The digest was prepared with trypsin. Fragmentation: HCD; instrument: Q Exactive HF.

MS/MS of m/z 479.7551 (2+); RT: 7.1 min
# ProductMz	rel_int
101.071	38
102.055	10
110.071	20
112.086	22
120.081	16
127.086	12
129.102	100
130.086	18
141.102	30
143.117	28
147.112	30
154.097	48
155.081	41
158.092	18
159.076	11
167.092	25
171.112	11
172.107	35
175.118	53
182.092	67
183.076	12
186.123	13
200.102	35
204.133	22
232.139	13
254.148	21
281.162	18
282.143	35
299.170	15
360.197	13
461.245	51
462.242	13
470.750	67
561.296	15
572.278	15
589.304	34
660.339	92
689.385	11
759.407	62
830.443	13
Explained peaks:
175.118	y1 +R
232.139	y2 +G
360.197	y3 +Q
461.245	y4 +T
589.304	y5 +Q
660.339	y6 +A
759.407	y7 +V
830.443	y8 +A
200.102	b2 +QA
299.170	b3 +V
158.092	y1-NH3
572.278	y5-NH3
182.092	b2-H2O
183.076	b2-NH3
281.162	b3-H2O
282.143	b3-NH3
101.071	a1
172.107	a2
470.750	precursor-H2O^2
143.117	internal-AV-CO
171.112	internal-AV
112.086	Imm-R-NH3
Proposed peptides:
  QAVAQTQGR [99%]
Modifications: none; Explained intensity: 62%; Bonds covered: 8 of 8